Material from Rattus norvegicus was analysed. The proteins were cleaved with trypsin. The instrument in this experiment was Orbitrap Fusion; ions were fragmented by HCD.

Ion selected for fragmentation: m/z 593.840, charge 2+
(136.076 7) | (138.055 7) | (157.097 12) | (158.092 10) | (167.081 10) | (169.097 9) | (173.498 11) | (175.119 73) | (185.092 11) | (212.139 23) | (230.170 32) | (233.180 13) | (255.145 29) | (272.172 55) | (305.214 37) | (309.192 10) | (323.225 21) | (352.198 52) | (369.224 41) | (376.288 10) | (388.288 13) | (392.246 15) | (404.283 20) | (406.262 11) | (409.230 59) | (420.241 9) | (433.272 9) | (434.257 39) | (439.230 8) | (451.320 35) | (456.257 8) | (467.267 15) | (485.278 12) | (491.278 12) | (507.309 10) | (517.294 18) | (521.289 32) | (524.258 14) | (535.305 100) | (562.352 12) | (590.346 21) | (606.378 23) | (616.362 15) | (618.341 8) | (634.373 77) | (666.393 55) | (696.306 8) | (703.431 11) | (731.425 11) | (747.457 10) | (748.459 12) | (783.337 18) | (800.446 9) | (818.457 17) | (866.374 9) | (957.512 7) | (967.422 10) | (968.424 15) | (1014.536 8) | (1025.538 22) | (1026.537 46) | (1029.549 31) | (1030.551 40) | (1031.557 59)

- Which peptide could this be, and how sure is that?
  (tmtpro)-SEPISPPR
Certainty: 99%
Also possible: none

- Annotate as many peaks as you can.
  y1 = 175.12 | y2 = 272.17 | y3 = 369.22 | y4 = 456.26 | y6 = 666.39 | b1 = 392.25 | b2 = 521.29 | b3 = 618.34 | b4 = 731.43 | b5 = 818.46 | y1-NH3 = 158.09 | y2-NH3 = 255.15 | y3-NH3 = 352.20 | y4-NH3 = 439.23 | b5-H2O = 800.45 | a3 = 590.35 | a4 = 703.43 | cleaved tag = 305.21

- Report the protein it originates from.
  Similar to myocyte enhancer factor 2C, isoform CRA_b (LOC309957, A6JBS0), residues 272 to 279 (other genes whose proteins hold it: 1).

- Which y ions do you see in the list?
  y1, y2, y3, y4 and y6.